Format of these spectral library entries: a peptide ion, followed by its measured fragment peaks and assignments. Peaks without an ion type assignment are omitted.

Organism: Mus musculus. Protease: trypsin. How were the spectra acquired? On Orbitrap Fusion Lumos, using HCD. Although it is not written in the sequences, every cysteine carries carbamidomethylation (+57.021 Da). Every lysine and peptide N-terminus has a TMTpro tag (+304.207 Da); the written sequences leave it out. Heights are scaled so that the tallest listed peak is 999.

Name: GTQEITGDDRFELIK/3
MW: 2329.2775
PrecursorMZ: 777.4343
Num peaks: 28
120.081 100 Imm-F
305.214 220 whole tag
362.236 158 b1
451.320 617 y1
463.286 149 b2
548.247 65 int DRFE
555.354 510 y6^2
564.404 239 y2
591.343 156 b3
612.868 999 y7^2
677.488 187 y3
680.843 63 b10-NH3^2
689.349 120 b10^2
720.386 472 b4
749.416 67 y10^2
771.431 146 parent-H2O^3
805.958 154 y11^2
806.533 77 y4
827.409 235 b12^2
833.468 273 b5
883.949 149 b13^2
934.516 151 b6
940.491 174 b14^2
953.596 134 y5
1106.567 509 b8
1221.599 160 b9
1224.727 74 y7
1497.824 70 y10
Confidence: very strong

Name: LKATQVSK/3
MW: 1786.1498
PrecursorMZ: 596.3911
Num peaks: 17
305.215 753 whole tag
390.303 229 a1
418.299 616 b1
425.805 240 b2^2
451.321 500 y1
461.324 201 b3^2
511.848 294 b4^2
538.353 999 y2
575.878 502 b5^2
590.718 155 parent-NH3^3
625.412 262 b6^2
637.421 443 y3
685.439 295 y7^2
685.942 307 y7^2 isotope
765.486 201 y4
866.526 300 y5
937.567 373 y6
Confidence: very strong

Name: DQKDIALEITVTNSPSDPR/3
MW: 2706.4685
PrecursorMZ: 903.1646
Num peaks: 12
175.119 113 y1
255.145 40 y2-NH3
272.172 999 y2
420.243 39 b1
548.321 144 b4^2
604.859 41 b5^2
640.379 120 b6^2
696.921 69 b7^2
761.443 136 b8^2
817.989 62 b9^2
860.001 33 b10-NH3^2
873.410 30 y8
Confidence: very strong

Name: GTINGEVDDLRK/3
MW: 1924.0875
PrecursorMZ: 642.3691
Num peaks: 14
305.214 328 whole tag
360.756 999 y3^2
362.236 169 b1
418.271 300 y4^2
451.320 924 y1
463.284 254 b2
525.318 133 y6^2
576.368 164 b3
690.410 181 b4
720.507 252 y3
876.476 521 b6
1090.570 127 b8
1205.601 302 b9
1349.729 117 y9
Confidence: very strong